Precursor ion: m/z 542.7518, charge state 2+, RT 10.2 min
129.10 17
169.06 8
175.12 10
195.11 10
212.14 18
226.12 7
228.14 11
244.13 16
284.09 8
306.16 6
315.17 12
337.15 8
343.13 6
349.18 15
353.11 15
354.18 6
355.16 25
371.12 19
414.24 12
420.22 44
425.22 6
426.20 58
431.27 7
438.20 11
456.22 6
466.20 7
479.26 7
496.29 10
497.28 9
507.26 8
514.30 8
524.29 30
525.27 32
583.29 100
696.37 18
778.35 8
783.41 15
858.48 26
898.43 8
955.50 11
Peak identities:
175.12 → y1
349.18 → y3
420.22 → y4
583.29 → y5
696.37 → y6
783.41 → y7
898.43 → y8
169.06 → b2-H2O
284.09 → b3-H2O
371.12 → b4-H2O
Candidate: EGDSLYASSR
Probability: 99%
PTMs: none | Mass error: +5.3 ppm | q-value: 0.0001 | Species: Acididesulfobacillus acetoxydans | Order taken from the database: E1-G2

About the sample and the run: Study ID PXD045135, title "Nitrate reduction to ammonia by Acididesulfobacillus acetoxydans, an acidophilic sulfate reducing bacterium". Taxon: Acididesulfobacillus acetoxydans. Conditions of this sample: strain: DSM 29876; material: cells; medium: anoxic basal medium with glycerol and yeast extract; time: mid-exponential phase; treatment: sulfate as electron acceptor (20 mM sulfate). The sample was digested using trypsin. Spectra from Orbitrap Exploris 480, fragmentation method HCD.